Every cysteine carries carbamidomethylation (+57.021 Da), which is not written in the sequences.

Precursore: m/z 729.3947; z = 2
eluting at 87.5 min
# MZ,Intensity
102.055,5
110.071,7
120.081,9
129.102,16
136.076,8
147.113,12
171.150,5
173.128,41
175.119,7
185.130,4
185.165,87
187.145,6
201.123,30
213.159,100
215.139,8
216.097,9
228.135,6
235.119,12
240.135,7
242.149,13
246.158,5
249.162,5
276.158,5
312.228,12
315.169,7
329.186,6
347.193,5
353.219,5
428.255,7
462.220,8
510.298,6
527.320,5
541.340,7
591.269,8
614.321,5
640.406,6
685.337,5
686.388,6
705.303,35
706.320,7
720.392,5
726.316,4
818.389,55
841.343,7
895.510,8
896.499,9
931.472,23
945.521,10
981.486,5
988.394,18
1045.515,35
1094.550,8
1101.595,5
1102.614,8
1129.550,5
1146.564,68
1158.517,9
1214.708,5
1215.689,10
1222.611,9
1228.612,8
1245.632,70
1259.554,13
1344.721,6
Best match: IVVTNLLNEDAEK
Posterior probability: 99%
Runners-up: nothing close
PTMs: none | Chemical formula: C63H108N16O23 | Bonds covered: 11 of 12 | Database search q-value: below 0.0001 | Neutral mass: 1456.775 Da | Order taken from the database: I1-V2
Peaks accounted for:
- y1, 147.113
- y2, 276.158
- y3, 347.193
- y4, 462.220
- y5, 591.269
- y6, 705.303
- y7, 818.389
- y8, 931.472
- y9, 1045.515
- y10, 1146.564
- y11, 1245.632
- b2, 213.159
- b3, 312.228
- b5, 527.320
- b6, 640.406
- y1-H2O, 129.102
- y3-H2O, 329.186
- y10-NH3, 1129.550
- y11-NH3, 1228.612
- y11-H2O 2+, 614.321
- b5-NH3, 510.298
- a2, 185.165
- precursor-H2O 2+, 720.392
- internal VT-CO, 173.128
- internal VT, 201.123
- internal TN, 216.097
- internal NL, 228.135
- internal VTN, 315.169
- imm(E), 102.055

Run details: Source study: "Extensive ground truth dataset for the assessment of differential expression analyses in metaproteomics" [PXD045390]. Peptides were generated by digestion with trypsin. Mass spectrometer: Orbitrap Exploris 480. Fragmentation method: HCD.